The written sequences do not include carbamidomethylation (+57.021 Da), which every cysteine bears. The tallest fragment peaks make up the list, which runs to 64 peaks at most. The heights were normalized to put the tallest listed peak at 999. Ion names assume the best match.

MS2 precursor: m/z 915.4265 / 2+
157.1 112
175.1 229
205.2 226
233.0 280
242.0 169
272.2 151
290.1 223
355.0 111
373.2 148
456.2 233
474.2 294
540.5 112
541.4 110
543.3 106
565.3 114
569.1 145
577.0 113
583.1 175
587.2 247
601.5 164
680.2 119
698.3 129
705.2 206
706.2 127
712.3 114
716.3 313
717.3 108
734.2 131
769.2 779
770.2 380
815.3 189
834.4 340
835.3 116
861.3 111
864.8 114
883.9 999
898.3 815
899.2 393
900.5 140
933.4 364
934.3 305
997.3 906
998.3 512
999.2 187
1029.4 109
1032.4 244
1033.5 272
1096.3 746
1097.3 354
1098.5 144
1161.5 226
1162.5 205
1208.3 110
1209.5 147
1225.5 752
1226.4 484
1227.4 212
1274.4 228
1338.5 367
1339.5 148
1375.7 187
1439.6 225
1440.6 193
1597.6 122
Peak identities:
- 175.1: y1
- 712.3: y5
- 769.2: y6
- 898.3: y7
- 997.3: y8
- 1096.3: y9
- 1225.5: y10
- 1338.5: y11
- 1439.6: y12
- 1597.6: y14
- 864.8: y15²⁺
- 233.0: b2
- 734.2: b7
- 157.1: y1-H2O
- 373.2: b4-H2O
- 474.2: b5-H2O
- 587.2: b6-H2O
- 716.3: b7-H2O
- 815.3: b8-H2O
- 205.2: a2
- 290.1: y2 or b3
- 717.3: b7-H2O 13C
- 770.2: y6 13C
- 899.2: y7 13C
- 998.3: y8 13C
- 1097.3: y9 13C
- 1226.4: y10 13C
- 1339.5: y11 13C
- 1440.6: y12 13C
Likeliest peptide: TMGTTLEVVEGM[Oxidation]QFDR (secure, 99%)
Elemental formula: C76H124N20O28S2
Share of listed intensity explained: 59%
Cleavages seen: 11 of 15
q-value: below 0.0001
Source protein: Chaperonin GroEL (groEL, D6GT67)
Order not fixed by the main ion series: G3-T4, M12-D15

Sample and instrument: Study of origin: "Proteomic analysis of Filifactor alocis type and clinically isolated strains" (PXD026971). Origin (species): Filifactor alocis. Enzyme: trypsin. Spectra were recorded on Orbitrap Fusion using HCD fragmentation. Low-resolution MS/MS; allow 0.5 m/z on fragment masses.